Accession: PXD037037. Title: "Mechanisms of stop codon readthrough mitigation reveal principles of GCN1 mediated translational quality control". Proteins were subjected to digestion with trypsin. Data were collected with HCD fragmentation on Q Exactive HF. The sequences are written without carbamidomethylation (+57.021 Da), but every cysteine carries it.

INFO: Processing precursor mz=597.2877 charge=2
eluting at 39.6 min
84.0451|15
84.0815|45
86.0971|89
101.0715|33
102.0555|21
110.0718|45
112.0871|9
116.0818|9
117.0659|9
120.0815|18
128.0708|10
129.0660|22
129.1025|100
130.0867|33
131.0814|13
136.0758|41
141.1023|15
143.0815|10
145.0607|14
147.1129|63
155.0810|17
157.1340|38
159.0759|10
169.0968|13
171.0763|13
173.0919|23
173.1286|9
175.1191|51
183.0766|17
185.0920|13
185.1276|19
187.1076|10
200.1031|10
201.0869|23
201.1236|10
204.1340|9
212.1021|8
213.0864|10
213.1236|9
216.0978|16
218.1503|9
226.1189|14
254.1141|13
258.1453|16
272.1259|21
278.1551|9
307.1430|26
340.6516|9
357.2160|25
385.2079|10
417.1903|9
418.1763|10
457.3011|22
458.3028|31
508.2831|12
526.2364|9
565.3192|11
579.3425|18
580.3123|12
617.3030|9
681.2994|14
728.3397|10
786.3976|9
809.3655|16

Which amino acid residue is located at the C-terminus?
K (lysine).

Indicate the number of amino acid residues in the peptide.
It has 10 residues.

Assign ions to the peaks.
147.1129 y1 +K; 307.1430 y2 +C; 681.2994 y5 +M[Oxidation]VQ; 809.3655 y6 +Q; 201.0869 b2 +EA; 272.1259 b3 +A; 385.2079 b4 +L; 129.1025 y1-18; 130.0867 y1-17; 417.1903 y3-18; 418.1763 y3-17; 617.3030 y5-64; 183.0766 b2-18; 254.1141 b3-18; 102.0555 a1; 173.0919 a2; 357.2160 a4; 84.0451 immonium E-18; 84.0815 immonium K-17; 86.0971 immonium L/I; 101.0715 immonium Q

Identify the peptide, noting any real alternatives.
{"EAALQM[Oxidation]VQCK": "99%"}

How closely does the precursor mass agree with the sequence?
The error is +2.4 ppm, given a calculated m/z of 597.2863.